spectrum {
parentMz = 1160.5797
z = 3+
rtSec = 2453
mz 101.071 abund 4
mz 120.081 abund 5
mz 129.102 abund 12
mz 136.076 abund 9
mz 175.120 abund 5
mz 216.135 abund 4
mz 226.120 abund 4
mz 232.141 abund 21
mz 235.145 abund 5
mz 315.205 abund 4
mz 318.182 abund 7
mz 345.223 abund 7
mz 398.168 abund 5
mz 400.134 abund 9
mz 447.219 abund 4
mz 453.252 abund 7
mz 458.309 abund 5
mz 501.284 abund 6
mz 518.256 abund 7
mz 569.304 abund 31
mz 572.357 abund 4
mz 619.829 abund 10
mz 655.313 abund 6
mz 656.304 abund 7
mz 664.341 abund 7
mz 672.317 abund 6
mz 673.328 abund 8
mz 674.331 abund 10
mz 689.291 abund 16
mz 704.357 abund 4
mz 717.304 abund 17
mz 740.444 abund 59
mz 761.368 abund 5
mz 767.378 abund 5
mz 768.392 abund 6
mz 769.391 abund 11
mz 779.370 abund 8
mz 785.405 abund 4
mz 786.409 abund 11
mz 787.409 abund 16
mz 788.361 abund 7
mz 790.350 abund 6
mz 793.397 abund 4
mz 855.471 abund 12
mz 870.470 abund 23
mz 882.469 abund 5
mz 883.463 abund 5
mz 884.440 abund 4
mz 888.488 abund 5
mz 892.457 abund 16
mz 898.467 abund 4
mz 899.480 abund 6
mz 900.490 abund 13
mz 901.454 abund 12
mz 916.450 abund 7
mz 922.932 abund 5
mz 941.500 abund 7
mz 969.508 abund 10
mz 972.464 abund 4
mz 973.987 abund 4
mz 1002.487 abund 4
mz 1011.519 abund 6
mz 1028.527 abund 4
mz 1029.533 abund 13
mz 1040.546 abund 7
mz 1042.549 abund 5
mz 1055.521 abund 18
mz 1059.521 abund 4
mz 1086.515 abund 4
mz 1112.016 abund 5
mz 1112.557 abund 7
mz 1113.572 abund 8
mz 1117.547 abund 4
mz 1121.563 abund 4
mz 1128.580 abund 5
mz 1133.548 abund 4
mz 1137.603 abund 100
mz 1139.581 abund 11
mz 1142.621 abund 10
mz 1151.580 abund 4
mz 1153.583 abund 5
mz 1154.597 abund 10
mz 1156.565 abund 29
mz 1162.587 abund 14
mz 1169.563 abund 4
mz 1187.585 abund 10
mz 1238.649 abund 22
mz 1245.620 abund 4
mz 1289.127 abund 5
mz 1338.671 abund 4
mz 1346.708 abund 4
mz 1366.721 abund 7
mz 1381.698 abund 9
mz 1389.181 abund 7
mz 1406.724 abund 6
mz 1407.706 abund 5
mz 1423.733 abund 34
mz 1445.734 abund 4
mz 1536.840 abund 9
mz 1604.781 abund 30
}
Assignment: SKVWYDIYTPQSFGGDVIGQTPANDPANLIGR [near certain, 99%]
Modified residues: none | Formula: C157H235N41O49 | Share of listed intensity explained: 52% | Cleavages seen: 24 of 31 | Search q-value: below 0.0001 | Organism: Methanococcus maripaludis | Order taken from the database: S1-K2, P10-Q11, S12-D16, P26-A27
Fragment matches: 101.071: immonium Q | 120.081: immonium F | 136.076: immonium Y | 175.120: y1 | 216.135: b2 | 226.120: int PQ | 232.141: y2 | 315.205: b3 | 345.223: y3 | 398.168: int PAND | 458.309: y4 | 501.284: b4 | 569.304: y11^2+ | 572.357: y5 | 619.829: y12^2+ | 664.341: b5 | 740.444: y7 | 761.368: b6-18 | 779.370: b6 | 855.471: y8 | 892.457: b7 | 922.932: b16^2+ | 969.508: y9 | 972.464: b17^2+ | 1040.546: y10 | 1055.521: b8 | 1112.557: b20-18^2+ | 1121.563: b20^2+ | 1128.580: a9 | 1137.603: y11 | 1153.583: y23-18^2+ | 1156.565: b9 | 1162.587: y23^2+ | 1238.649: y12 | 1366.721: y13 | 1381.698: b11 | 1406.724: y14-17 | 1423.733: y14

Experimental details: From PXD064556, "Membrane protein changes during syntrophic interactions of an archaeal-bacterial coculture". The study's record names Nitratidesulfovibrio vulgaris str. Hildenborough and Methanococcus maripaludis S2. Experimental condition: treatment: monoculture; material: whole cells; medium: CCMA medium, anaerobic, 37 °C; time: stationary phase. Proteins were digested with trypsin. For these measurements the instrument was Orbitrap Exploris 480 and fragmentation was done by HCD.